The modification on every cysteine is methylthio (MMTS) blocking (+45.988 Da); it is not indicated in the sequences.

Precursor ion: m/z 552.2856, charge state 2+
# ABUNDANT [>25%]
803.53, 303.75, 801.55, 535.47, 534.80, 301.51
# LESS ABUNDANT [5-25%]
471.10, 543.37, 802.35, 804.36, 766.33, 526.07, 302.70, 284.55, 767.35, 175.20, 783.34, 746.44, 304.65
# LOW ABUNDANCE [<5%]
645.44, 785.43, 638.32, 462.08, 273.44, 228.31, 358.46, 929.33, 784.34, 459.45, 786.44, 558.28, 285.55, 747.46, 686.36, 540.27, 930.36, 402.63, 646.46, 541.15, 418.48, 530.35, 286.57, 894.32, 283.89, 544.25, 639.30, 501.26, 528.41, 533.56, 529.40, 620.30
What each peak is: y7 at 803.53 | b7 at 801.55 | y8(2+) at 471.10 | p-H2O(2+) at 543.37 | y7 13C at 804.36 | y1 at 175.20 | b7-H2O at 783.34 | y6 at 746.44 | y5 at 645.44 | y7-H2O at 785.43 | b5 at 558.28 | y6 13C at 747.46 | b6 at 686.36 | y5 13C at 646.46
Putative peptide: YHGTVQDKR, high, 99%
Mods: none
Chemical formula: C47H74N16O15
Theoretical neutral mass: 1102.5520 Da
Precursor error: +4.2 ppm
Backbone bonds with an ion: 8 of 8
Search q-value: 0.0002
Source protein: Myosin tail domain-containing protein (BEMITA_LOCUS10627, A0A9P0ADE7)
Location: 217-225
Species: Bemisia tabaci
Precursor neutral mass: 1102.557 Da
Residues whose order the peaks leave open: none

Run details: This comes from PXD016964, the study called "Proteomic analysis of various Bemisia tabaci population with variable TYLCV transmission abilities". In terms of species, the sample is from Bemisia tabaci. The sample: material: whole adult insects; medium: cotton seedlings. Protein cleavage by trypsin. Source instrument: LTQ Orbitrap Velos. The fragment scans are low resolution (about ±0.5 m/z).